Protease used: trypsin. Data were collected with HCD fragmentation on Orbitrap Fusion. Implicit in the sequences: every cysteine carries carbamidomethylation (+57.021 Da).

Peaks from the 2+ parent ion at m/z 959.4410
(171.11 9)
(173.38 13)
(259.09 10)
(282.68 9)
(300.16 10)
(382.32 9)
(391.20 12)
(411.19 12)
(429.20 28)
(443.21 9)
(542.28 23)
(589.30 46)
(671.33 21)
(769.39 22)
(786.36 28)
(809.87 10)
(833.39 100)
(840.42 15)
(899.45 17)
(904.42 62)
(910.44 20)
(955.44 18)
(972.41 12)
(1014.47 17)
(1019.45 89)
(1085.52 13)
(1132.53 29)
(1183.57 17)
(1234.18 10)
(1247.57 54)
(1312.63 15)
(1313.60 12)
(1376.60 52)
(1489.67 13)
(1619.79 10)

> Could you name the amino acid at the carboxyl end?
R = arginine.

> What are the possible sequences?
AVEELEDLDAPM(+15.99)PTSQ(+0.98)R
Confidence: probable, 90%
Next best: AVEELEDLDAP(+15.99)MPTSQ(+0.98)R - outside chance, 5%

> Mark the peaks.
b2 171.11; internal-EE 259.09; b3 300.16; y3 391.20; b4-H2O 411.19; b4 429.20; b5 542.28; y5 589.30; b6 671.33; b7 786.36; y14++ 809.87; y7 833.39; y8-CH4SO 840.42; b8 899.45; y8 904.42; b9 1014.47; y9 1019.45; b10 1085.52; y10 1132.53; y11-CH4SO 1183.57; y11 1247.57; y12 1376.60; y13 1489.67